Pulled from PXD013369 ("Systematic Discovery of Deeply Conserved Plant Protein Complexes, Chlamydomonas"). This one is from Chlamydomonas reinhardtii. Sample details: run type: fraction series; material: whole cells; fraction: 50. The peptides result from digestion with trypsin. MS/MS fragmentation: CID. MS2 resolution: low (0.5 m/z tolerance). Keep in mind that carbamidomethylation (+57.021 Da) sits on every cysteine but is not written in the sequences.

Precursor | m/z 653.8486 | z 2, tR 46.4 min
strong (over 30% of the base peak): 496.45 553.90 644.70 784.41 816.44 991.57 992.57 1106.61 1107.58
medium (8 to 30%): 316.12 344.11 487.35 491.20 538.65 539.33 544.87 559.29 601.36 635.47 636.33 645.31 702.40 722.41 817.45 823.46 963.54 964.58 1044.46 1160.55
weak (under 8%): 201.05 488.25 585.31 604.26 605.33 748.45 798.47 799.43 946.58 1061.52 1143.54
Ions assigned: 559.29: y5, 722.41: y6, 823.46: y7, 991.57: y9, 496.45: y9 2+, 1106.61: y10, 553.90: y10 2+, 201.05: b2, 316.12: b3, 585.31: b6, 748.45: b7, 1160.55: b11, 487.35: y9-H2O 2+, 544.87: y10-H2O 2+, 601.36: y11-H2O 2+, 1143.54: b11-NH3, 644.70: precursor-H2O 2+, 992.57: y9 iso1, 1107.58: y10 iso1
Peptide: SIDPATYAEVIK
Reliability: 99%
Mods: none; Chemical formula: C59H95N13O20; Explained intensity: 63%; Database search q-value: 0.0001; Protein: RNA-polymerase II-associated protein 3-like C-terminal domain-containing protein (CHLRE_12g556100v5, A0A2K3D5T6); Species: Chlamydomonas reinhardtii; Measured neutral mass: 1305.683 Da; Order not shown by the fragments: S1-I2, P4-A5, A8-I11